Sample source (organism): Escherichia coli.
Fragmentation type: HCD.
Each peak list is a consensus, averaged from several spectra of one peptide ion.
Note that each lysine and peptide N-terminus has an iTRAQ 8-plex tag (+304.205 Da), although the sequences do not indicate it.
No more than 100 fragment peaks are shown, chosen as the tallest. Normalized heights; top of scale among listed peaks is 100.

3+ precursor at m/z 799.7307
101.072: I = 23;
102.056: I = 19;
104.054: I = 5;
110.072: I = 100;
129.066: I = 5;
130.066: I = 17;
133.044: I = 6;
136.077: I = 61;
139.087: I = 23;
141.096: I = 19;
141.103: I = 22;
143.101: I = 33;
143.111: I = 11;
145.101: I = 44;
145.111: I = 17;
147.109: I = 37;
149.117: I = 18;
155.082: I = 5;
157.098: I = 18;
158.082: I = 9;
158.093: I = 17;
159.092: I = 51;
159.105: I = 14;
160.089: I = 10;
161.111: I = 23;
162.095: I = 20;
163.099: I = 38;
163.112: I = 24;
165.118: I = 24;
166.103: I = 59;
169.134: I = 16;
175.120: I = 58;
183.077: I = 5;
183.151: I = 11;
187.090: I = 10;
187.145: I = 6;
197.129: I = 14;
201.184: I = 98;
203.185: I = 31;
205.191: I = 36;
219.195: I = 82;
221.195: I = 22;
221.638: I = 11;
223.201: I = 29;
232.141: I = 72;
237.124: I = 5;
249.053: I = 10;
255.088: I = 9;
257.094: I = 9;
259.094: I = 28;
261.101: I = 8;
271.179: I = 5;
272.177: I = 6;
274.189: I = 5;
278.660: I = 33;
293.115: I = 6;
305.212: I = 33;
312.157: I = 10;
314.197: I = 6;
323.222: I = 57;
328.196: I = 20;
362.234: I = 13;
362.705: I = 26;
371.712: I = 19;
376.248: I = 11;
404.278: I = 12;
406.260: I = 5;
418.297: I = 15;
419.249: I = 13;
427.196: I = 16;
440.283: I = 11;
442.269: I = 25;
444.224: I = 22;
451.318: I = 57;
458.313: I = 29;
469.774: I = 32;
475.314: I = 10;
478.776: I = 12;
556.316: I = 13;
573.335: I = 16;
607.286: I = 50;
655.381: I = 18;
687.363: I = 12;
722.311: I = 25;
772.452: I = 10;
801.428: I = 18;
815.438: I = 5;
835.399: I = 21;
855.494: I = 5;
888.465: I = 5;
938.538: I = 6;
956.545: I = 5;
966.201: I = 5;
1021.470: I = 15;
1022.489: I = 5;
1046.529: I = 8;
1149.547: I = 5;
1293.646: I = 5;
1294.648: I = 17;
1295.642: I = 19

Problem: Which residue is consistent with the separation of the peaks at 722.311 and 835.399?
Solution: The peaks are 113.088 apart, matching leucine or isoleucine (L/I) with residue mass 113.084.

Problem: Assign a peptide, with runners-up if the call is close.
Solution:
1. HNVSLTYEQWLDYPDGR | 99%

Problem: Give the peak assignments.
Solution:
101.072,Q immonium
102.056,E immonium
110.072,H immonium
136.077,Y immonium
158.093,y1-17
159.092,W immonium
175.120,y1
221.638,b1(2+)
232.141,y2
278.660,b2(2+)
305.212,tag ion
328.196,b3(2+)
362.705,b4-18(2+)
371.712,b4(2+)
419.249,b5-18(2+)
427.196,y4-17
442.269,b1
444.224,y4
469.774,b6-18(2+)
478.776,b6(2+)
556.316,b2
607.286,y5
655.381,b3
722.311,y6
835.399,y7
855.494,b5
938.538,b6-18
956.545,b6
1021.470,y8
1022.489,y8+i
1149.547,y9